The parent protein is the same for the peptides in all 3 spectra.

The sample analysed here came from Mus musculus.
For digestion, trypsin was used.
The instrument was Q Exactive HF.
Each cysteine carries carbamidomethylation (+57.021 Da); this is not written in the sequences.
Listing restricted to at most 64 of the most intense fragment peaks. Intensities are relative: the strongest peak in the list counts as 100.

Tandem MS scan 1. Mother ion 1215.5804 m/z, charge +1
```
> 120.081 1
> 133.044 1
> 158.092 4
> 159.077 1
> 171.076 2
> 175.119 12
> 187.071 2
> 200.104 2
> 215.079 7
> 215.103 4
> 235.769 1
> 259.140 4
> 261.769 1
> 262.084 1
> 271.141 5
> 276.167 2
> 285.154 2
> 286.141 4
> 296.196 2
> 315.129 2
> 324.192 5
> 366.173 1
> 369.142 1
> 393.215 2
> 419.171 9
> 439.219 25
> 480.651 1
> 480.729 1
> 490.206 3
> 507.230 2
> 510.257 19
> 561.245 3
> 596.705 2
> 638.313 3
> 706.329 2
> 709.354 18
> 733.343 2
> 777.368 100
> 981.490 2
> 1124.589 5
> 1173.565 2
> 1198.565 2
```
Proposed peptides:
#1 [Gln->pyro-Glu]-QIVDAQAACTR - 99%
What each peak is: C(cam) immonium (133.044), internal-DA-CO (159.077), y1 (175.119), internal-DA (187.071), internal-AQ (200.104), internal-VD (215.103), internal-CT (262.084), internal-AQA (271.141), y2 (276.167), internal-VDA (286.141), a3 (296.196), internal-DAQ (315.129), b3 (324.192), b4 (439.219), y4 (507.230), b5 (510.257), y5-NH3 (561.245), b6 (638.313), y6 (706.329), b7 (709.354), y7 (777.368), parent-NH3 (1198.565)

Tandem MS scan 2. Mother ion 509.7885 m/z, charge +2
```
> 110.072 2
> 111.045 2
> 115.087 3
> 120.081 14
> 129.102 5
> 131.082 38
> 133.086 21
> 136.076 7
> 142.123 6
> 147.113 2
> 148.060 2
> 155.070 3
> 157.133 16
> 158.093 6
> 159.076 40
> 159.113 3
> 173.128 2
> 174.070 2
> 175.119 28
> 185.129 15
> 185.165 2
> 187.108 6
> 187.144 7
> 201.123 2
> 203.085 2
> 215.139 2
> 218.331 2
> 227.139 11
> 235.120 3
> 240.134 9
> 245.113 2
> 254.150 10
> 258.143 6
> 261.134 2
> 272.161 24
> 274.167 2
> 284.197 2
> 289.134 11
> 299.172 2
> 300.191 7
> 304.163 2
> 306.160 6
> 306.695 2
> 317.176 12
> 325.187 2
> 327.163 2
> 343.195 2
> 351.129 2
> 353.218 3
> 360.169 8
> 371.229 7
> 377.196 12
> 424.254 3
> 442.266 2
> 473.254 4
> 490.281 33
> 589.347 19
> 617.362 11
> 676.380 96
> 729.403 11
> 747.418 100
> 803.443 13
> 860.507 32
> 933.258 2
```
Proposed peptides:
#1 SALASVLAMR - 99%
What each peak is: a2 (131.082), internal-AL-CO (157.133), y1-NH3 (158.093), b2 (159.076), internal-SV-CO (159.113), y1 (175.119), internal-AL (185.129), internal-SV (187.108), internal-AM (203.085), internal-ASV-H2O (240.134), b3-H2O (254.150), internal-ASV (258.143), b3 (272.161), internal-VLA (284.197), y2-NH3 (289.134), internal-SVL (300.191), y2 (306.160), b4-H2O (325.187), b4 (343.195), y3-NH3 (360.169), internal-LASV (371.229), y3 (377.196), y4-NH3 (473.254), y4 (490.281), y5 (589.347), y6 (676.380), y7-H2O (729.403), y7 (747.418), y8 (860.507)

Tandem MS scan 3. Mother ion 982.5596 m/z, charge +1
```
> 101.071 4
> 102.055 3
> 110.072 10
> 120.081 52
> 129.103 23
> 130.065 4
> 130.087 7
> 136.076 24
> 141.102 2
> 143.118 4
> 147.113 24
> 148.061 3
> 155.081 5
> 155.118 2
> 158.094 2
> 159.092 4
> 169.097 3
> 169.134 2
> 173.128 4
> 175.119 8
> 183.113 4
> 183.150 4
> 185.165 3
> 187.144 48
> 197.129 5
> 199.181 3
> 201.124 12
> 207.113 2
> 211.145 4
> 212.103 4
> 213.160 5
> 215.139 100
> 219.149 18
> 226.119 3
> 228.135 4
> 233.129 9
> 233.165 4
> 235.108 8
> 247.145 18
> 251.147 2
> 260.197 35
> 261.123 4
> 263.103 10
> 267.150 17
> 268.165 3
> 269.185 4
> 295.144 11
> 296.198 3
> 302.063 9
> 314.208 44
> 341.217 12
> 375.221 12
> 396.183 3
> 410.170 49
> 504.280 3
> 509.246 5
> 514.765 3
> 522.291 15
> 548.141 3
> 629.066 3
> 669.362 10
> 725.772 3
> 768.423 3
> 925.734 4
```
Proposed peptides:
#1 TLVFFDLK - 99%
What each peak is: F immonium (120.081), y1-H2O (129.103), y1 (147.113), internal-LV-CO (185.165), a2 (187.144), internal-LV (213.160), b2 (215.139), internal-VF-CO (219.149), internal-FD-CO (235.108), internal-VF (247.145), y2 (260.197), internal-FD (263.103), internal-FF-CO (267.150), internal-FF (295.144), b3 (314.208), y3 (375.221), internal-FFD (410.170), y4-H2O (504.280), y4 (522.291), y5 (669.362), y6 (768.423)

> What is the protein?
Protein PML (Pml, Q60953).

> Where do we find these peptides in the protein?
QIVDAQAACTR (126-136), TLVFFDLK (619-626), SALASVLAMR (751-760).

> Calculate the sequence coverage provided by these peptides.
Residue count: 29 covered of 885 total (3%).